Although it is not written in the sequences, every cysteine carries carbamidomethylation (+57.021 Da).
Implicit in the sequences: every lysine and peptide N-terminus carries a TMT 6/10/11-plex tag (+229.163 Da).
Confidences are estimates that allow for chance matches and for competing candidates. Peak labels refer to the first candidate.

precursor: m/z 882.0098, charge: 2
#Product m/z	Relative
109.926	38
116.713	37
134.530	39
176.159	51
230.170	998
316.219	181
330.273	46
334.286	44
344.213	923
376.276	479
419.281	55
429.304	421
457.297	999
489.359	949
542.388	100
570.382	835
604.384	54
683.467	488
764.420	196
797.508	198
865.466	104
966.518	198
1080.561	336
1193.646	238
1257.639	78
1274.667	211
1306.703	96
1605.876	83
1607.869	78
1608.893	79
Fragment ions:
y1+ +K 376.276
y2+ +L 489.359
y3+ +D 604.384
y4+ +C 764.420
y5+ +T 865.466
y6+ +T 966.518
y7+ +N 1080.561
y8+ +L 1193.646
b1+ +N 344.213
b2+ +L 457.297
b3+ +L 570.382
b4+ +L 683.467
b5+ +N 797.508
b9+ 1274.667
b9-NH3+ 1257.639
a1+ 316.219
a2+ 429.304
a3+ 542.388
cleaved tag 230.170
Ranked matches:
#1 NLLLNTTCDLK (50%)
#2 NLLINTTCDLK (50%)
I/L variants: identical fragment masses.
Observed mass: 1762.005 Da

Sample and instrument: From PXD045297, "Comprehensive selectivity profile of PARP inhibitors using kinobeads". Derived from Homo sapiens. Sample conditions: material: lysate mix of HEK293, K-562, HepG2 cells and placenta; method: kinobeads pull-down, TMT labelled. For digestion, trypsin was used.